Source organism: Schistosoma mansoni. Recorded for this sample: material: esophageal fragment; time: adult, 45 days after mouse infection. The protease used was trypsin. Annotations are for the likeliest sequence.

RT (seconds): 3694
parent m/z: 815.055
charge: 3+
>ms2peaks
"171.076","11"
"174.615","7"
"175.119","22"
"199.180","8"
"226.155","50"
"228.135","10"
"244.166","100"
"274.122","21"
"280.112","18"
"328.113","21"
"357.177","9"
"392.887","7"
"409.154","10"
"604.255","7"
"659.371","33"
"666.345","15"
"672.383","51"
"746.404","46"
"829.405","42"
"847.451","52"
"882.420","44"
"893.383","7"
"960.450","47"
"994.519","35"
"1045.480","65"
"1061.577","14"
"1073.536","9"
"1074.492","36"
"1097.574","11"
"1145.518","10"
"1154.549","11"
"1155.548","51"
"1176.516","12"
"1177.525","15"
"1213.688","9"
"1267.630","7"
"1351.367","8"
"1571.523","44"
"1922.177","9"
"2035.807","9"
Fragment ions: 226.16 (y2-18); 244.17 (y2); 274.12 (internal IC(cam)); 328.11 (internal PDD); 409.15 (internal C(cam)FT); 659.37 (y7); 666.35 (internal PKPDDL); 746.40 (y8); 829.41 (y15-17^2); 847.45 (y9); 882.42 (b8); 994.52 (y10); 1045.48 (b9); 1154.55 (y11); 1176.52 (b10); 1177.53 (b10+i); 1267.63 (y12)
Matches:
1. TDPKPDDLYMIC(cam)FTSGSTGLPK [0.90]
Mods: carbamidomethylation on C12; Elemental formula: C107H167N25O36S2; Monoisotopic mass: 2442.1447 Da; Cleavages seen: 9 of 21; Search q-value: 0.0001; Neutral mass: 2442.143 Da; Residues the ladder does not order: T1-L8, G16-L20, P21-K22